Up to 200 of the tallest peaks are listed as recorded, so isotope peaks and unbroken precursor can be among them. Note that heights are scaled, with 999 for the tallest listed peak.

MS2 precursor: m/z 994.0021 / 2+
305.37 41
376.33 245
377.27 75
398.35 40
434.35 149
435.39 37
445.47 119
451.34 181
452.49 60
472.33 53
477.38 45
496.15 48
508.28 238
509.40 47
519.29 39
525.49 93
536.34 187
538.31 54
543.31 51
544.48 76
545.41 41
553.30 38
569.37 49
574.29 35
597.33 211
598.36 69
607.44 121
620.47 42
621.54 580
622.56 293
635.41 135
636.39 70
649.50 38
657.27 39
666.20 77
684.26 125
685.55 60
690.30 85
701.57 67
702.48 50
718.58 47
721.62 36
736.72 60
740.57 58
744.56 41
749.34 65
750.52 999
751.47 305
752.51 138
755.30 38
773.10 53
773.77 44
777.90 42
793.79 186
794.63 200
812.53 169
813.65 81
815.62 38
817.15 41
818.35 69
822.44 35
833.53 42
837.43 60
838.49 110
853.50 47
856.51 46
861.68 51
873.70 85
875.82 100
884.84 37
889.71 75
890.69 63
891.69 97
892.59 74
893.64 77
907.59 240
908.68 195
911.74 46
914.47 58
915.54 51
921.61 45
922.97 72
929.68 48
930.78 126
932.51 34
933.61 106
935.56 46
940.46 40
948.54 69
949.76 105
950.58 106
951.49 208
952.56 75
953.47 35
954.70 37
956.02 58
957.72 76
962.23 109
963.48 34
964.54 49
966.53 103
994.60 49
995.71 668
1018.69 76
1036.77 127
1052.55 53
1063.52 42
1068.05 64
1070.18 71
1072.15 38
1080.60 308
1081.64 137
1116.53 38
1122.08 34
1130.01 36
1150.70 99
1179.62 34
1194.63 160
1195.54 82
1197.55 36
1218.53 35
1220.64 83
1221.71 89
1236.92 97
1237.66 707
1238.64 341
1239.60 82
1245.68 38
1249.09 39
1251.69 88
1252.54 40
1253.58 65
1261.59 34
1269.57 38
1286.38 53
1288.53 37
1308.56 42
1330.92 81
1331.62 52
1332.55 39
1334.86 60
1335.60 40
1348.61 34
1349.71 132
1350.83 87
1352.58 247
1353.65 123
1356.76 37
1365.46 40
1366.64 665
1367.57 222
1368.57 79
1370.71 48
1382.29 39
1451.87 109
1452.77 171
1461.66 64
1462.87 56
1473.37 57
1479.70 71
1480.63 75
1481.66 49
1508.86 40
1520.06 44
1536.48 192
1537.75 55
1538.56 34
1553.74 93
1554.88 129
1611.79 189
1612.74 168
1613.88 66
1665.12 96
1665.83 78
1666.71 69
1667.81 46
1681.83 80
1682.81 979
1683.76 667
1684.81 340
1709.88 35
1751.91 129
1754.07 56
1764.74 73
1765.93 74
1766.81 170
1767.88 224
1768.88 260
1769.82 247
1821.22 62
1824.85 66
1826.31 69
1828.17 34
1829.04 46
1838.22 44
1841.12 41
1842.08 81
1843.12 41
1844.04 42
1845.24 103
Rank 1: [iTRAQ8plex]-AC[Carbamidomethyl]VDSNENGDLGK[iTRAQ8plex], probability 99%
Monoisotopic mass: 1985.9938 Da; Bond coverage: 12 of 12; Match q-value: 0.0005; Protein: Tripeptidyl-peptidase 2 (Tpp2, Q64560); Protein positions: 208-220
Identified fragments: 376.33 is b1; 377.27 is b1+i; 434.35 is y1-NH3; 435.39 is y1-NH3+i; 451.34 is y1; 452.49 is y1+i; 508.28 is a2 or y2; 536.34 is b2; 607.44 is a3; 621.54 is y3; 622.56 is y3+i; 635.41 is b3; 636.39 is b3+i; 750.52 is b4; 751.47 is b4+i; 837.43 is b5; 907.59 is y6; 933.61 is b6-H2O; 951.49 is b6; 952.56 is b6+i; 1018.69 is y7-H2O; 1036.77 is y7; 1063.52 is b7-NH3; 1080.60 is b7; 1081.64 is b7+i; 1150.70 is y8; 1194.63 is b8; 1195.54 is b8+i; 1220.64 is y9-NH3; 1237.66 is y9; 1238.64 is y9+i; 1251.69 is b9; 1252.54 is b9+i; 1348.61 is b10-H2O; 1349.71 is b10-NH3; 1350.83 is b10-NH3+i; 1352.58 is y10; 1353.65 is y10+i; 1366.64 is b10; 1367.57 is b10+i; 1451.87 is y11; 1461.66 is b11-H2O; 1479.70 is b11; 1480.63 is b11+i; 1611.79 is y12; 1612.74 is y12+i

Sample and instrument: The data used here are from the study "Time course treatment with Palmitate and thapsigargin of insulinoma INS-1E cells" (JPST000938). The sample originates from Rattus rattus. The proteins underwent trypsin digestion. Instrument = LTQ Orbitrap Velos; fragmentation = CID. Low-resolution MS/MS; allow 0.5 m/z on fragment masses.